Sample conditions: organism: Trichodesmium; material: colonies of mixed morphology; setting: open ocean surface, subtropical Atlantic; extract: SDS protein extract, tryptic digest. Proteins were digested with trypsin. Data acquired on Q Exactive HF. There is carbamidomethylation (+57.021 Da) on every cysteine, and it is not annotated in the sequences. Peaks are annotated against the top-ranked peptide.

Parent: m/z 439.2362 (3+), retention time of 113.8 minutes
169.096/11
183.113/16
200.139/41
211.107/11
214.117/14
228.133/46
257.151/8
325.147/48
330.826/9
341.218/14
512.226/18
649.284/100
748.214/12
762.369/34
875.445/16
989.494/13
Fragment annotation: 512.23 -> y(3) +CYR[+14.0157], 649.28 -> y(4) +H, 325.15 -> y(4)²⁺, 762.37 -> y(5) +I, 875.45 -> y(6) +L, 989.49 -> y(7) +N, 214.12 -> b(2) +VN, 200.14 -> int(NL-CO), 228.13 -> int(NL), 341.22 -> int(LNL)
First choice: VNLNLIHCYR[+14.0157] (90%)
Calculated mass: 1314.6867 Da
Precursor error: +0.1 ppm
Explained intensity: 84%
Backbone bonds with an ion: 6 of 9
Order not shown by the fragments: V1-N2, C8-R10